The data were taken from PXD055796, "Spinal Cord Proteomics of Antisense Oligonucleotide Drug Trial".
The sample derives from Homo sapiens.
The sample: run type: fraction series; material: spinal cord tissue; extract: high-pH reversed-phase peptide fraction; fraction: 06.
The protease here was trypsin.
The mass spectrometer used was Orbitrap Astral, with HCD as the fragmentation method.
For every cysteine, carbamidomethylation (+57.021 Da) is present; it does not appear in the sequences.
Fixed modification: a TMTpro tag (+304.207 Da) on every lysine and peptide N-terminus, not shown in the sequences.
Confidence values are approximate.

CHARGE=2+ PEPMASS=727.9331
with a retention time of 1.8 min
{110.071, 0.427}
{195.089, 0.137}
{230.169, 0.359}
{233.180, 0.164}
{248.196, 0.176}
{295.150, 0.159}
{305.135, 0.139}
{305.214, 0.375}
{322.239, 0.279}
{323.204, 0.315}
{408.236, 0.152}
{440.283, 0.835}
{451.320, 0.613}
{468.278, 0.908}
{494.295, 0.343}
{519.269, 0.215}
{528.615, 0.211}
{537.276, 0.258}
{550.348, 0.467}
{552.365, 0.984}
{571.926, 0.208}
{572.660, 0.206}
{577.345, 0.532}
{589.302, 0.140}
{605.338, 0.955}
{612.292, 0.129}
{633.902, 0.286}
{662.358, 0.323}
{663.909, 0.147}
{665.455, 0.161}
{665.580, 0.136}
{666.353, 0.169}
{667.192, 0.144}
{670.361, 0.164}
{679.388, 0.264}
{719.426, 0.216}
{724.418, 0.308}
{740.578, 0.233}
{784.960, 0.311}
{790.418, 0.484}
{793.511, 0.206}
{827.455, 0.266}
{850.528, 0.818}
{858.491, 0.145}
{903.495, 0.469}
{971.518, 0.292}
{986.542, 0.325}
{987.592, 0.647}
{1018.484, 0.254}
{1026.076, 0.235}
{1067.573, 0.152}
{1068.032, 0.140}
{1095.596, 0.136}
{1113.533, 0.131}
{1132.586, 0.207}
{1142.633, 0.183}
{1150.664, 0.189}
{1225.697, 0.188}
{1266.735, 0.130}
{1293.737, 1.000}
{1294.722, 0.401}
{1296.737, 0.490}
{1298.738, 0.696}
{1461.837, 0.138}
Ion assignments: y1 +K = 451.320, y2 +T = 552.365, y3 +L = 665.455, y4 +Q = 793.511, y5 +G = 850.528, y6 +H = 987.592, y6^2 = 494.295, b1 +Y = 468.278, b2 +H = 605.338, b3 +G = 662.358, b4 +Q = 790.418, b5 +L = 903.495, b6-18 = 986.542, a1 = 440.283, a2 = 577.345, p-17^2 = 719.426, internal HG = 195.089, imm(H) = 110.071, tag ion = 305.214
Proposed sequence: YHGQLTK - 99%
Molecular formula: C54[13C]14H109N13[15N]4O17
Theoretical neutral mass: 1453.8538 Da
Explained intensity: 47%
Bond coverage: 6 of 6
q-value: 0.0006
Source protein: Carnitine O-palmitoyltransferase 2, mitochondrial (CPT2, P23786)
Organism: Homo sapiens